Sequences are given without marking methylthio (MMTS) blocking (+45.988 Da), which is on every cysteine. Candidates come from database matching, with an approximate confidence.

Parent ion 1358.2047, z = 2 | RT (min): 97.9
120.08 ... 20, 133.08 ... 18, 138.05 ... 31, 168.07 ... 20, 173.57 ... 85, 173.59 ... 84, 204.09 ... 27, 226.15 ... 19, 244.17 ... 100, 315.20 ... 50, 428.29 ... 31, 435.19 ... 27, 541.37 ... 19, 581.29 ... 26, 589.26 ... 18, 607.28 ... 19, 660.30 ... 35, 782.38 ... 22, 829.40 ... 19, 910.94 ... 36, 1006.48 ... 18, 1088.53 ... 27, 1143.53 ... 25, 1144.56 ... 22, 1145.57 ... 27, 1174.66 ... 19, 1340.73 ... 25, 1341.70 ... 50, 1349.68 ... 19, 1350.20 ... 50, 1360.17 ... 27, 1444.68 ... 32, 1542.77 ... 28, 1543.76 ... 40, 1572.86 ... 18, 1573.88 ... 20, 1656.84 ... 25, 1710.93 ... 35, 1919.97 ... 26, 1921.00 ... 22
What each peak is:
y2+ +PK: 244.17
y3+ +A: 315.20
y4+ +L: 428.29
y5+ +I: 541.37
y14+: 1572.86
b4+: 435.19
b6+ +AT: 607.28
b10+: 1006.48
b11+ +H: 1143.53
b15+: 1542.77
b21++: 1144.56
y2-H2O+: 226.15
b6-H2O+: 589.26
b7-H2O+: 660.30
precursor-NH3++: 1349.68
imm. F: 120.08
Ranked matches:
1. DTFAATASQLHSNVVNYVQQILAPK 90%
PTMs: none
Mass error: -2.9 ppm
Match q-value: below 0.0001
Source protein: Aminopeptidase B (Rnpep, Q8VCT3)
Protein positions: 624-648
Observed mass: 2714.395 Da
Residues the ladder does not order: D1-A4, A5-T6, A7-L10, S12-V15, N16-Q20, P24-K25

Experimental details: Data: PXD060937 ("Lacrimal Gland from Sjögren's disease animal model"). Organism(s): Mus musculus. Sample conditions: material: lacrimal gland; strain: BALB/c; health: healthy control; time: 38 weeks of age; extract: urea lysate, S-Trap tryptic digest. The peptides result from digestion with trypsin. Instrument: Orbitrap Fusion ETD; fragmentation: HCD.